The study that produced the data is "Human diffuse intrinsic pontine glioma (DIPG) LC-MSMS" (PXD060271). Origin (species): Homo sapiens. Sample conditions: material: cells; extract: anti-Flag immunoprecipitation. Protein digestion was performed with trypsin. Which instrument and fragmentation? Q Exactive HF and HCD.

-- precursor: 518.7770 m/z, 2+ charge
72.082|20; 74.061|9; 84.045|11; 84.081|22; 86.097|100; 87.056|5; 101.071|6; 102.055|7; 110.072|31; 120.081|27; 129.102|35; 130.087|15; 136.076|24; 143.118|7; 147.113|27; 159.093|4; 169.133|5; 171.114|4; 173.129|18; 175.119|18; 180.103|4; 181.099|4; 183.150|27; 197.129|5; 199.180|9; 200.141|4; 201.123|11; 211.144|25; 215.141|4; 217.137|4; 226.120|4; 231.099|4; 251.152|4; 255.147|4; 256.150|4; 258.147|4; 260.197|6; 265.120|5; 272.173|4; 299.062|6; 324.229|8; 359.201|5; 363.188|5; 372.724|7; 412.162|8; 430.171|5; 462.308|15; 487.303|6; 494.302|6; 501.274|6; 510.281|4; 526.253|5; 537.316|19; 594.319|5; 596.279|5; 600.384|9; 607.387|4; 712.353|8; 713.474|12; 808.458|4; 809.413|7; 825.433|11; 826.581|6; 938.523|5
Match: EYHIAYLK (85%)
Theoretical neutral mass: 1035.5389 Da | Precursor mass error: +0.5 ppm | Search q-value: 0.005 | Observed mass: 1035.539 Da | Termini: one end was not made by the enzyme | Residues the ladder does not order: E1-Y2, A5-Y6
Assignments: E-18 immonium (84.05) | K-17 immonium (84.08) | L/I immonium (86.10) | a1 (102.06) | H immonium (110.07) | y1-18 (129.10) | y1-17 (130.09) | Y immonium (136.08) | y1 (147.11) | y2 (260.20) | a2 (265.12) | y6(2+) (372.72) | b3-18 (412.16) | b3 (430.17) | y4 (494.30) | b5-18 (596.28) | y5 (607.39)